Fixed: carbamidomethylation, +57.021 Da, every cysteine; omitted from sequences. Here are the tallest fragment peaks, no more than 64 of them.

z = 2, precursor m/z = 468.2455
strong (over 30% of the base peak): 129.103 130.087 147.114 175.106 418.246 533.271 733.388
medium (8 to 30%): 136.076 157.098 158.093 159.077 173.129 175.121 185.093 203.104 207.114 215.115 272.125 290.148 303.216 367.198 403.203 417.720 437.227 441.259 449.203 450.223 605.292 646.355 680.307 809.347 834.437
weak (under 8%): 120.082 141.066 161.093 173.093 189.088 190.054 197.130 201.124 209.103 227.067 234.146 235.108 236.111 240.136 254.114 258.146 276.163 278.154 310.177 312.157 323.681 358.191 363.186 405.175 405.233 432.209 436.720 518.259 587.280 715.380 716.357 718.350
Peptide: TTSLDDRK (confidence 0.99)
Elemental formula: C37H66N12O16; Theoretical neutral mass: 934.4720 Da; Explained intensity: 61%; Bonds covered: 7 of 7; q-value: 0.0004; Observed mass: 934.476 Da; Order not fixed by the main ion series: none
What each peak is:
129.10  y1-18
130.09  y1-17
147.11  y1
161.09  TS-28 internal
173.13  SL-28 internal
175.11  a2
185.09  b2-18
189.09  TS internal
201.12  SL internal
203.10  b2
272.13  b3-18
303.22  y2
323.68  y5(2+)
358.19  y6-18(2+)
367.20  y6(2+)
417.72  y7(2+)
418.25  y3
533.27  y4
646.36  y5
715.38  y6-18
716.36  y6-17
733.39  y6
834.44  y7

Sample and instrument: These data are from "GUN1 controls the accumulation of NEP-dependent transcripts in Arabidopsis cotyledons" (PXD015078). In terms of species, the sample is from Arabidopsis thaliana. Recorded for this sample: strain: Col-0; genotype: wild type; material: seedlings (cotyledons); treatment: lincomycin; time: 6 days after sowing; extract: soluble protein fraction. Proteins were cut into peptides with trypsin. The experiment used Q Exactive as its mass spectrometer.